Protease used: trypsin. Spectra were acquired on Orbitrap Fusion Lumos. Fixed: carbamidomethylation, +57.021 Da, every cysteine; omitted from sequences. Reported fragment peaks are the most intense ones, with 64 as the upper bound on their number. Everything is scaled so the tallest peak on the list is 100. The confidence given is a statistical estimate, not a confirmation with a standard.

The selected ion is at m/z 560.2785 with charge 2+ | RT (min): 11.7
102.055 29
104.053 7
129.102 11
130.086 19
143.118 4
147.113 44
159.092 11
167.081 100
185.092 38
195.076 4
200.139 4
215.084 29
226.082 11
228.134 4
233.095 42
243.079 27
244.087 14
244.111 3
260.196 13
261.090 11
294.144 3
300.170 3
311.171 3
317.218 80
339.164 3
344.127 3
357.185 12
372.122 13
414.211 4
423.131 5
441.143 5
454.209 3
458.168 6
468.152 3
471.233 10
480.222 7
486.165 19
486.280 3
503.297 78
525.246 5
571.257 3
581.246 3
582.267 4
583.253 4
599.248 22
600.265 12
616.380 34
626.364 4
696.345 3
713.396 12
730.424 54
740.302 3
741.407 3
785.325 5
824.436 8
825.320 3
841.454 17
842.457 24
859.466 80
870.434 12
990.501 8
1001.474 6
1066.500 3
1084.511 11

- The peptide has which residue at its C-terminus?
  Lysine (K)

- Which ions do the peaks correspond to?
    147.113 y1+ +K
  260.196 y2+ +I
  317.218 y3+ +G
  503.297 y4+ +W
  616.380 y5+ +L
  730.424 y6+ +N
  859.466 y7+ +E
  990.501 y8+ +M
  261.090 b2+ +EM
  129.102 y1-H2O+
  130.086 y1-NH3+
  713.396 y6-NH3+
  841.454 y7-H2O+
  243.079 b2-H2O+
  372.122 b3-H2O+
  486.165 b4-H2O+
  599.248 b5-H2O+
  785.325 b6-H2O+
  102.055 a1+
  233.095 a2+
  200.139 int. NL-CO
  228.134 int. NL
  300.170 int. LW
  414.211 int. NLW
  471.233 int. NLWG
  104.053 immonium M
  159.092 immonium W

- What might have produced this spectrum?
  * EMENLWGIK - almost certain, 99%

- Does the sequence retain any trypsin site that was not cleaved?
  No missed sites.

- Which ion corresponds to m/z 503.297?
  Ion: y4+. m/z: 503.297. Corresponds to the last 4 residues (WGIK), charge 1+.

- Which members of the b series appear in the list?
  b2.